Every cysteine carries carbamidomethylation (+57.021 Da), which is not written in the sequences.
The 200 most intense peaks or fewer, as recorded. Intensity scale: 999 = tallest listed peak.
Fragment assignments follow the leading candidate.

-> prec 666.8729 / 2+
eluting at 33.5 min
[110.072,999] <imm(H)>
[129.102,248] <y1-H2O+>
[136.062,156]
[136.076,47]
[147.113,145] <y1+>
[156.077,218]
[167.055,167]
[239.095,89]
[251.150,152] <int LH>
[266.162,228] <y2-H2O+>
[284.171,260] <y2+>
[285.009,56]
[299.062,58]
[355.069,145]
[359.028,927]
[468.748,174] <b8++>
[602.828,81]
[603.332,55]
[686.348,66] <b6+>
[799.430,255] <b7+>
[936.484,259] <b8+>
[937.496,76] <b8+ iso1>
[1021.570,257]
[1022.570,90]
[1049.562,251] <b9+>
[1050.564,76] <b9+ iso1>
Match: SLREEALHLHK (prob. 0.99)
PTMs: none
Formula: C58H97N19O17
Calculated mass: 1331.7310 Da
Error: +0.2 ppm

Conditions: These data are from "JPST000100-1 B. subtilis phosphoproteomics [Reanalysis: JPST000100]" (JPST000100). Source organism: Bacillus subtilis. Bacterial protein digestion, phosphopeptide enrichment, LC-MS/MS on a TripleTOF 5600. Recorded for this sample: extract: phosphopeptide enrichment. Peptides were generated by digestion with trypsin. Recorded on TripleTOF 5600.